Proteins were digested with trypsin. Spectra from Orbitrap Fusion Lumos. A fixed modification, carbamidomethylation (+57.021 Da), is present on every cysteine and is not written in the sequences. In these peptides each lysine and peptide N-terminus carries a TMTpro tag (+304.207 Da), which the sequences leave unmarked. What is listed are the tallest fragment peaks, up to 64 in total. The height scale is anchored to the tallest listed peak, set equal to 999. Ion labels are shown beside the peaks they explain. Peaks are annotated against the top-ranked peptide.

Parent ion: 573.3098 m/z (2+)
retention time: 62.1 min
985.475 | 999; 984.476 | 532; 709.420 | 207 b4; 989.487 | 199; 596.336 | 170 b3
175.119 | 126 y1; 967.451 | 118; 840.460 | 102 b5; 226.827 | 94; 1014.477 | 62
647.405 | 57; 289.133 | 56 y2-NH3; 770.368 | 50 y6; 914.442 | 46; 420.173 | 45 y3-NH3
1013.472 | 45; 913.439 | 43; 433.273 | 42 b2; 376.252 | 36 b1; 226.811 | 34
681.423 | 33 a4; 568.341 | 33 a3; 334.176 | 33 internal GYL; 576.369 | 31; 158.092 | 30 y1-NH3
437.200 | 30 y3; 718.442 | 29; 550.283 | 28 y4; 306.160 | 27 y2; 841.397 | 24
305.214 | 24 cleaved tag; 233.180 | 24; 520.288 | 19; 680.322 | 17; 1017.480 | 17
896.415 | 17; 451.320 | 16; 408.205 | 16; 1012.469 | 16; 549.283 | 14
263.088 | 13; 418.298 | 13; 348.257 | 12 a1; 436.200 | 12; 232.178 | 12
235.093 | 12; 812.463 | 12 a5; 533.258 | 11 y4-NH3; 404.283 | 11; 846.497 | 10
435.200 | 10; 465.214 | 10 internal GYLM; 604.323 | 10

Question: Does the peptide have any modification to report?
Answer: No, none.

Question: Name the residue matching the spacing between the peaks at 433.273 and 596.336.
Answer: The gap equals 163.063 and corresponds to tyrosine (Y), which has a residue mass of 163.063.

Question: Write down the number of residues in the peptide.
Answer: The peptide has 7 residues.

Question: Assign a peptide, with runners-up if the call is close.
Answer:
- AGYLMMR, probability 99%

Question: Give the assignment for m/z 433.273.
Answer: The peak at m/z 433.273 is the ion b2, which here means the first 2 residues (AG), charge 1+.